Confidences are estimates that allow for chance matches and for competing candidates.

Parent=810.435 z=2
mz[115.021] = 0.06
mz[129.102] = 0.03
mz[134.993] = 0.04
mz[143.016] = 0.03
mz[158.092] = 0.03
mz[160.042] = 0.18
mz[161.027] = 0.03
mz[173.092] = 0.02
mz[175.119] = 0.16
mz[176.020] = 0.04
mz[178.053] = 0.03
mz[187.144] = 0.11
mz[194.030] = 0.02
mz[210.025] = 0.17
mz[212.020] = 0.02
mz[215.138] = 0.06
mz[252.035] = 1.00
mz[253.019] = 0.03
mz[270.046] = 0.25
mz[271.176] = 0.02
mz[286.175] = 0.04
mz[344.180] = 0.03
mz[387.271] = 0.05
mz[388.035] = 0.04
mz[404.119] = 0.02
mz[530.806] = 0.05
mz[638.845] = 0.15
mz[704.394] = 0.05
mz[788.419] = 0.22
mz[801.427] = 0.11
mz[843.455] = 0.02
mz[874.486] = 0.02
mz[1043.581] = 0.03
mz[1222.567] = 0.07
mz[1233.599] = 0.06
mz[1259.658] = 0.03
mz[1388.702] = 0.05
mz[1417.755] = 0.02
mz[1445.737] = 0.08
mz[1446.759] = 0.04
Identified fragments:
175.119,y(1)+
638.845,y(11)++
801.427,prec-H2O++
187.144,a(2)+
1445.737,b(13)+
1233.599,b(11)+
215.138,b(2)+
530.806,y(9)++
387.271,y(3)+
1388.702,y(12)-NH3+
704.394,y(6)+
1259.658,y(11)-NH3+
1043.581,y(9)-NH3+
158.092,y(1)-NH3+
344.180,b(3)+
1417.755,a(13)+
271.176,y(2)-NH3+
Potential peptides: {"TIESETVRTSEVLR": "probable"}
Calculated mass: 1618.8526 Da | Explained intensity: 31% | Bonds covered: 6 of 13 | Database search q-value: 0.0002 | Protein's organism: Homo sapiens | Precursor neutral mass: 1618.855 Da | Stretches of unproven order: T1-I2, S4-E5, T6-R8, T9-E11, V12-L13

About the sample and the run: Species listed for the study: Homo sapiens and Mus musculus. Protease for the digest: trypsin. The instrument used was Q Exactive.